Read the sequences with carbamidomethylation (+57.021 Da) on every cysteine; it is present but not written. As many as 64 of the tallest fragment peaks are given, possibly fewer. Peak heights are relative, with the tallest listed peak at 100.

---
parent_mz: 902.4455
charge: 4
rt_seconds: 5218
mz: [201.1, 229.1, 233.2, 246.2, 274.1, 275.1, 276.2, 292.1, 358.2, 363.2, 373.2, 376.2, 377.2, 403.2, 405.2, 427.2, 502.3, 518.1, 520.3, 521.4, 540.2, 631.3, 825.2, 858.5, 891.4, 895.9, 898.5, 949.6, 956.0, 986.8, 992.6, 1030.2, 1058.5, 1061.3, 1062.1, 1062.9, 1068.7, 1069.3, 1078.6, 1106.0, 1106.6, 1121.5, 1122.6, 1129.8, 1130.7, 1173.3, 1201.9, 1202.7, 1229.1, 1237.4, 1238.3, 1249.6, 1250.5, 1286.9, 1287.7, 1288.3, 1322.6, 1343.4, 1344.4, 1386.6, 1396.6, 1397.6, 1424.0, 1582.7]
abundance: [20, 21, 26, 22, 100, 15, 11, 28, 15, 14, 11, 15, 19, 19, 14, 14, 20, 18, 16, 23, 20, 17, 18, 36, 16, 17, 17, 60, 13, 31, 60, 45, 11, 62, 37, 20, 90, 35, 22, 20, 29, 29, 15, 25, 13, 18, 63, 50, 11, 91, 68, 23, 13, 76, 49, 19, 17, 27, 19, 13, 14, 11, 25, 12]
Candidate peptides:
  GSFIDLECIVAGSHPISIQWFKDDQEISASEK (prob. 0.99)
Modifications: only the fixed ones
Mass error: +5.0 ppm
Intensity explained: 56%
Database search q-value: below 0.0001
Fragment matches: 363.2 = y3, 521.4 = y5, 891.4 = y8, 1121.5 = y10, 1249.6 = y11, 1396.6 = y12, 1582.7 = y13, 956.0 = y16(2+), 1061.3 = y18(2+), 1129.8 = y19(2+), 1173.3 = y20(2+), 1201.9 = y21(2+), 1237.4 = y22(2+), 825.2 = y22(3+), 1286.9 = y23(2+), 858.5 = y23(3+), 1343.4 = y24(2+), 895.9 = y24(3+), 992.6 = y26(3+), 1030.2 = y27(3+), 1068.7 = y28(3+), 292.1 = b3, 405.2 = b4, 520.3 = b5, 274.1 = b3-H2O, 502.3 = b5-H2O, 377.2 = a4, 1106.0 = b20(2+) or y29(3+), 1122.6 = y10 M+1, 1250.5 = y11 M+1, 1397.6 = y12 M+1

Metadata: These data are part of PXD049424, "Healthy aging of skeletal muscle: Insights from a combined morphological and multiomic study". Sample origin: Homo sapiens. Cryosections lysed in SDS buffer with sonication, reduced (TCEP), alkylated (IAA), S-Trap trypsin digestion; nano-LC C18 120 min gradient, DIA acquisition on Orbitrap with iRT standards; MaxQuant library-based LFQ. Experimental condition: material: skeletal muscle biopsy; clinical group: healthy (no neuromuscular disorder); extract: whole tissue protein lysate, tryptic digest. enzyme=trypsin. Fragmentation: HCD; instrument: Orbitrap Fusion Lumos. Fragments were measured at unit resolution, so match them within 0.5 m/z.